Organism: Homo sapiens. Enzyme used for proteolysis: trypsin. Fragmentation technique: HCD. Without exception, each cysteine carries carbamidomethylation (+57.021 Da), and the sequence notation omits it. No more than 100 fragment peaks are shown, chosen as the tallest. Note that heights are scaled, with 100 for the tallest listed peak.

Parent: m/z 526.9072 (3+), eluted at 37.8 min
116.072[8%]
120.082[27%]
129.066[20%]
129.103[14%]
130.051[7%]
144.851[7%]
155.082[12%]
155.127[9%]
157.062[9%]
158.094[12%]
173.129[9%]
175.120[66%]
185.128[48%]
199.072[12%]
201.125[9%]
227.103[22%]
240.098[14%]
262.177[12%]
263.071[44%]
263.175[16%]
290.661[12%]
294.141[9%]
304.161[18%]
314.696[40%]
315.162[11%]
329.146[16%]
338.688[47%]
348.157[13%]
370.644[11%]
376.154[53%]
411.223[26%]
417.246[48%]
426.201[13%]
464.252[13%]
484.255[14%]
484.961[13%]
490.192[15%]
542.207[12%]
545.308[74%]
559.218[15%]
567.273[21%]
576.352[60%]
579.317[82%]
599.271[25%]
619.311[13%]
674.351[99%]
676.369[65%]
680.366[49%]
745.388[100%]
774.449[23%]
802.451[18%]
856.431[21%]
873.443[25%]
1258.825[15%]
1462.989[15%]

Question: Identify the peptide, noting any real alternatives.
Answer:
  M(ox)DLNSEQAEQLER - confident

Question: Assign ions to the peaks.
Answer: 175.120: y1, 304.161: y2, 417.246: y3, 545.308: y4, 674.351: y5, 745.388: y6, 873.443: y7, 263.071: b2, 376.154: b3, 490.192: b4, 158.094: y1-NH3, 856.431: y7-NH3, 199.072: b2-CH4SO, 426.201: b4-CH4SO, 559.218: b5-H2O, 348.157: a3, 329.146: int EQA

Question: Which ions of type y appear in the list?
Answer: y1, y2, y3, y4, y5, y6 and y7.